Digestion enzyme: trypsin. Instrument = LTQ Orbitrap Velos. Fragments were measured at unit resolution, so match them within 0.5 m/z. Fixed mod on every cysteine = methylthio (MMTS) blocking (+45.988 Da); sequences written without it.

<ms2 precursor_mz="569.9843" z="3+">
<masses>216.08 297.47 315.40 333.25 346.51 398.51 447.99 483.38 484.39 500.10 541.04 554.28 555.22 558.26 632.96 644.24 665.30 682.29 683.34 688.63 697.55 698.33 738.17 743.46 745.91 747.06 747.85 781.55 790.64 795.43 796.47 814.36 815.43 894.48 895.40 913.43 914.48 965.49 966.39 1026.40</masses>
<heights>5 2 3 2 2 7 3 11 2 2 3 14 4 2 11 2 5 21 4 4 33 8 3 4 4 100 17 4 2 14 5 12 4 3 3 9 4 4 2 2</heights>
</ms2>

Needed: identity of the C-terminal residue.
It is lysine (K).

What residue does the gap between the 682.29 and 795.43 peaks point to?
The spacing of 113.14 matches leucine or isoleucine (L/I), whose residue mass is 113.08.

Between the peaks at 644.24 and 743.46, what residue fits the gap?
The match is valine (V): gap 99.22, residue mass 99.07.

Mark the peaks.
* 554.28 = y5
* 682.29 = y6 +Q
* 795.43 = y7 +L
* 894.48 = y8 +V
* 965.49 = y9 +A
* 483.38 = y9²⁺
* 632.96 = y12²⁺ +EAV
* 697.55 = y13²⁺ +E
* 747.06 = y14²⁺ +V
* 216.08 = b2 +SK
* 644.24 = b6
* 743.46 = b7 +V
* 814.36 = b8 +A
* 913.43 = b9 +V
* 1026.40 = b10 +L
* 745.91 = b14²⁺
* 781.55 = b15²⁺ +A
* 665.30 = y6-NH3
* 683.34 = y6 13C
* 796.47 = y7 13C
* 815.43 = b8 13C
* 914.48 = b9 13C
* 966.39 = y9 13C

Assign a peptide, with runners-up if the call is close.
SKVEEAVAVLQAHQAK [very high, 99%]

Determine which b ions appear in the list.
b2, b6, b7, b8, b9, b10, b14 and b15.

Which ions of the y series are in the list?
y5, y6, y7, y8, y9, y12, y13 and y14.

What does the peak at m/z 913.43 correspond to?
m/z 913.43 is labelled b9, which refers to the first 9 residues (SKVEEAVAV), charge 1+.

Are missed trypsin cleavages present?
1 found, after K2.